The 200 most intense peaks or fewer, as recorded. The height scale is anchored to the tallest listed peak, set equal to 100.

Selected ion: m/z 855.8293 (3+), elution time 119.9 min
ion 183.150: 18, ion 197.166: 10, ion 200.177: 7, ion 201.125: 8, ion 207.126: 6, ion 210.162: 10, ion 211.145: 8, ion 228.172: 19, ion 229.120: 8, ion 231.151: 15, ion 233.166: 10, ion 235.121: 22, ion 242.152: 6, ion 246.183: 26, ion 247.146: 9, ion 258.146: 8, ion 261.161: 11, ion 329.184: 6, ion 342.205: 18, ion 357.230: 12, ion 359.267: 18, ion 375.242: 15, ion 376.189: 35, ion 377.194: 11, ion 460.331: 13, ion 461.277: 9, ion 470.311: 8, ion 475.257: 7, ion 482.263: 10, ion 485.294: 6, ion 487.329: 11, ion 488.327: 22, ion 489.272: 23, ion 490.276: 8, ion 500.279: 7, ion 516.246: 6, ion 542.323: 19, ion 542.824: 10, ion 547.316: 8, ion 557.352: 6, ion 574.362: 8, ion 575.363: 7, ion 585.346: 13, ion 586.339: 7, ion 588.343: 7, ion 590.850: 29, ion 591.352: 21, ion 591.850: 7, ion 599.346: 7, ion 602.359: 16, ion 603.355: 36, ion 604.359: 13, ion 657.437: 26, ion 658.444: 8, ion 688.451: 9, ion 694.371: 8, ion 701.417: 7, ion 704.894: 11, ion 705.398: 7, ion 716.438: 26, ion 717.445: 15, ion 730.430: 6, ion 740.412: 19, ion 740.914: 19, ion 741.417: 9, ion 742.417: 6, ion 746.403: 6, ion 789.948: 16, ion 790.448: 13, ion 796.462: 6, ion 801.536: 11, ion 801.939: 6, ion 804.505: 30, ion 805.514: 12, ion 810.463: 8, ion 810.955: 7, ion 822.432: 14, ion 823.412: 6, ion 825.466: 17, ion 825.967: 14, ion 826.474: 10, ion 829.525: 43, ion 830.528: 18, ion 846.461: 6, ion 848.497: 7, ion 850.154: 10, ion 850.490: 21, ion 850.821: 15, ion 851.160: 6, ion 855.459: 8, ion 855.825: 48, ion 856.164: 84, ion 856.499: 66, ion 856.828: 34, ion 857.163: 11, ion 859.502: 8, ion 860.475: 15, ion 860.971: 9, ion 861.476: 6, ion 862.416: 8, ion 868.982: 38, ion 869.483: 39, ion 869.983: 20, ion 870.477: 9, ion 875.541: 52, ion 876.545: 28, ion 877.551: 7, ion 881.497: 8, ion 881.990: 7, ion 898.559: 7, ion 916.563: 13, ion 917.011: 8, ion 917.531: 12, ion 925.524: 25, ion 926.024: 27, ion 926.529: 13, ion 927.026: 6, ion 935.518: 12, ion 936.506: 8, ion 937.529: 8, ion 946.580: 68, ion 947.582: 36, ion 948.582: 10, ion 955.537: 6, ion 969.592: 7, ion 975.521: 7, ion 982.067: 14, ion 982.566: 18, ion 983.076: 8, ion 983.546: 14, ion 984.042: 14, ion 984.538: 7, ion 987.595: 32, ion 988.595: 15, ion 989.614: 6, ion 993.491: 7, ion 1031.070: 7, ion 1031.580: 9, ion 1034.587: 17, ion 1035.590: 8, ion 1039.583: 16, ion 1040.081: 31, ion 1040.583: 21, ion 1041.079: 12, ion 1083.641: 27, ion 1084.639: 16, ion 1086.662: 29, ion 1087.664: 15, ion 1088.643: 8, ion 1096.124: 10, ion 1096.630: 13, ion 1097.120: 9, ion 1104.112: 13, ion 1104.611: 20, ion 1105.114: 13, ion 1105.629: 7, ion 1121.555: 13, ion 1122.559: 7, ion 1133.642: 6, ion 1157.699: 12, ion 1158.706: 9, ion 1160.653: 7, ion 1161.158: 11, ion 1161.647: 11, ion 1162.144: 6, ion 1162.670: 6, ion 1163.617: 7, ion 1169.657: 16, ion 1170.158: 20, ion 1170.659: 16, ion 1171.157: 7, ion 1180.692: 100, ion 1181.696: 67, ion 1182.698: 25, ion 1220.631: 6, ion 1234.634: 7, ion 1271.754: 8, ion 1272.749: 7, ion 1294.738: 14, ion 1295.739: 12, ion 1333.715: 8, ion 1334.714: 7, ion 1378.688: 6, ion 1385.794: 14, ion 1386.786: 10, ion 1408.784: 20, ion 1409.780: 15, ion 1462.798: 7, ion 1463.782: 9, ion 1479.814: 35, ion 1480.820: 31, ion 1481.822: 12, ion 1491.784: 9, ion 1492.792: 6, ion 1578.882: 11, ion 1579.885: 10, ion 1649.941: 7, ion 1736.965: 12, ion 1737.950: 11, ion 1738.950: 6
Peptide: KVFLDLLSAVANNPHAAFGLQLVK (99%)
PTMs: none | Intensity explained: 81% | Organism: Ixodes scapularis | Order taken from the database: K1-V2, V23-K24
Marked peaks: 200.177 a2; 201.125 int(LS); 207.126 int(PH-CO); 210.162 b2-H2O; 211.145 b2-NH3; 228.172 b2; 229.120 int(LD); 233.166 int(FL-CO); 235.121 int(PH); 242.152 int(LQ); 246.183 y2; 247.146 int(VF); 258.146 int(SAV); 261.161 int(FL); 329.184 int(SAVA); 342.205 int(LDL); 357.230 b3-H2O; 359.267 y3; 375.242 b3; 376.189 int(FLD); 377.194 int(PHAA); 460.331 a4; 475.257 int(VFLD); 485.294 b9-H2O^2+; 487.329 y4; 488.327 b4; 489.272 int(FLDL); 490.276 int(FLDL) isotope; 542.323 y10^2+; 542.824 y10^2+ isotope; 575.363 a5; 585.346 b5-H2O; 590.850 y11^2+; 591.352 y11^2+ isotope; 591.850 y11^2+ 2nd isotope; 603.355 b5; 604.359 b5 isotope; 657.437 y6; 658.444 y6 isotope; 704.894 y13^2+; 705.398 y13^2+ isotope; 716.438 b6; 717.445 b6 isotope; 740.412 y14^2+; 740.914 y14^2+ isotope; 741.417 y14^2+ 2nd isotope; 789.948 y15^2+; 790.448 y15^2+ isotope; 801.939 b15-NH3^2+; 804.505 y7; 805.514 y7 isotope; 825.466 y16^2+; 825.967 y16^2+ isotope; 826.474 y16^2+ 2nd isotope; 829.525 b7; 830.528 b7 isotope; 850.154 p-NH3^3+; 850.490 p-NH3^3+ isotope; 850.821 p-NH3^3+ 2nd isotope; 851.160 p-NH3^3+ 3rd isotope; 855.825 p^3+; 856.164 p^3+ isotope; 856.499 p^3+ 2nd isotope; 856.828 p^3+ 3rd isotope; 860.475 y17-NH3^2+; 860.971 y17-NH3^2+ isotope; 861.476 y17-NH3^2+ 2nd isotope; 868.982 y17^2+; 869.483 y17^2+ isotope; 869.983 y17^2+ 2nd isotope; 870.477 y17^2+ 3rd isotope; 875.541 y8; 876.545 y8 isotope; 877.551 y8 2nd isotope; 881.497 b17^2+; 916.563 b8; 917.011 y18-NH3^2+; 925.524 y18^2+; 926.024 y18^2+ isotope; 926.529 y18^2+ 2nd isotope; 927.026 y18^2+ 3rd isotope; 946.580 y9; 947.582 y9 isotope; 948.582 y9 2nd isotope; 969.592 b9-H2O; 982.067 y19^2+; 982.566 y19^2+ isotope; 983.076 y19^2+ 2nd isotope; 983.546 b19^2+; 984.042 b19^2+ isotope; 984.538 b19^2+ 2nd isotope; 987.595 b9; 988.595 b9 isotope; 1031.070 b20-H2O^2+; 1031.580 b20-H2O^2+ isotope; 1039.583 y20^2+; 1040.081 b20^2+; 1040.583 b20^2+ isotope; 1041.079 b20^2+ 2nd isotope; 1083.641 y10; 1084.639 y10 isotope; 1086.662 b10; 1087.664 b10 isotope; 1096.124 y21^2+; 1096.630 y21^2+ isotope; 1104.112 b21^2+; 1104.611 b21^2+ isotope; 1105.114 b21^2+ 2nd isotope; 1157.699 b11; 1158.706 b11 isotope; 1160.653 b22^2+; 1161.158 b22^2+ isotope; 1169.657 y22^2+; 1170.158 y22^2+ isotope; 1170.659 y22^2+ 2nd isotope; 1171.157 y22^2+ 3rd isotope; 1180.692 y11; 1181.696 y11 isotope; 1182.698 y11 2nd isotope; 1271.754 b12; 1272.749 b12 isotope; 1294.738 y12; 1295.739 y12 isotope; 1385.794 b13; 1408.784 y13; 1409.780 y13 isotope; 1462.798 y14-NH3; 1479.814 y14; 1480.820 y14 isotope; 1481.822 y14 2nd isotope; 1578.882 y15; 1579.885 y15 isotope; 1736.965 y17

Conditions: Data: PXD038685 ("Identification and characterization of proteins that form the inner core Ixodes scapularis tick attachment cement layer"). Species listed for the study: Ixodes scapularis and Oryctolagus cuniculus. Sample details: extract: urea protein extract, trypsin digest. The proteins underwent trypsin digestion. The mass spectrometer was Q Exactive HF.